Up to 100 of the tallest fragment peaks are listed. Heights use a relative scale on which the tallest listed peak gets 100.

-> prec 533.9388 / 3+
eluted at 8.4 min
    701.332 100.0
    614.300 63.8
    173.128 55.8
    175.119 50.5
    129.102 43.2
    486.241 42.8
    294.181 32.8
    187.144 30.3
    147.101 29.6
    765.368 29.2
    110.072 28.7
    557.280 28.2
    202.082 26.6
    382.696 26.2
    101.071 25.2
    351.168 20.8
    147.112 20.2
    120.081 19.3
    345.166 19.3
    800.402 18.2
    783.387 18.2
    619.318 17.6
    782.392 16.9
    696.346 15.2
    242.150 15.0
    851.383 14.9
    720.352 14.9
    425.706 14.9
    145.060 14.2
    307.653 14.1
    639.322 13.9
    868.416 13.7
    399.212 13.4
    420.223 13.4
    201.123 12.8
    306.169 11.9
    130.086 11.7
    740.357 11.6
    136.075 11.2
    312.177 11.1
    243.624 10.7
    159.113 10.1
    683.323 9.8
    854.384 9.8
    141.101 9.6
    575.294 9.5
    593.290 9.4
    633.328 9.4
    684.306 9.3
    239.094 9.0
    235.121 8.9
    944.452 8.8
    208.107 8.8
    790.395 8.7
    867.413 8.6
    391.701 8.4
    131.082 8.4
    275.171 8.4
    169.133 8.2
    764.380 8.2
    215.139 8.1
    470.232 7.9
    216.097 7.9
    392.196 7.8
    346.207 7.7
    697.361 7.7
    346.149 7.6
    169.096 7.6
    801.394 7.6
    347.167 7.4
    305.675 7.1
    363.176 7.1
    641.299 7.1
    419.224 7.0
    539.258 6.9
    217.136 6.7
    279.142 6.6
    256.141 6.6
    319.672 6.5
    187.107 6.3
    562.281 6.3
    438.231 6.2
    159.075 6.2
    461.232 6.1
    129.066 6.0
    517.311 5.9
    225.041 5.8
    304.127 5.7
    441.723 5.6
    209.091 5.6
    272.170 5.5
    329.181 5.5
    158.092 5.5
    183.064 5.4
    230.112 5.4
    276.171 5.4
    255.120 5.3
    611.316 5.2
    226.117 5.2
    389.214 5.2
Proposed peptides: {"QPHPPVGSVSGASSHR": "99%"}
Molecular formula: C67H106N24O22
Theoretical neutral mass: 1598.7914 Da
Mass error: +2.0 ppm
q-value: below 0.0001
Source protein: Lebercilin domain-containing protein (CHLRE_14g612750v5, A0A2K3CXC7)
Position in protein: 555-570
Species: Chlamydomonas reinhardtii
Order taken from the database: Q1-P2, G7-S8, G11-A12
Peak labels: 101.071 a1+, 110.072 immonium H, 129.066 int GA, 131.082 int AS-CO, 145.060 int GS, 158.092 y1-NH3+, 159.075 int AS, 159.113 int SV-CO, 169.096 int SV-H2O, 175.119 y1+, 187.107 int SV, 208.107 b2-H2O+, 209.091 b2-NH3+, 216.097 int SGA, 226.117 b2+, 243.624 y4++, 279.142 b5++, 294.181 int PPV, 307.653 y6++, 312.177 y2+, 319.672 b6-H2O++, 345.166 b3-H2O+, 346.149 b3-NH3+, 351.168 y7++, 363.176 b3+, 391.701 b8-H2O++, 392.196 b8-NH3++, 399.212 y3+, 438.231 int PPVGS, 441.723 b9-NH3++, 486.241 y4+, 557.280 b5+, 562.281 y12-NH3++, 614.300 y6+, 619.318 y13++, 639.322 b6-NH3+, 683.323 y7-H2O+, 684.306 y7-NH3+, 696.346 b7-NH3+, 701.332 y7+, 782.392 b8-H2O+, 800.402 b8+, 944.452 y10+

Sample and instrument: Species: Chlamydomonas reinhardtii. The sample: strain: 21gr (CC-1690, mt+); genotype: wild type; material: cilia. Proteins were digested with trypsin. MS2 spectra: HCD, acquired on Q Exactive HF.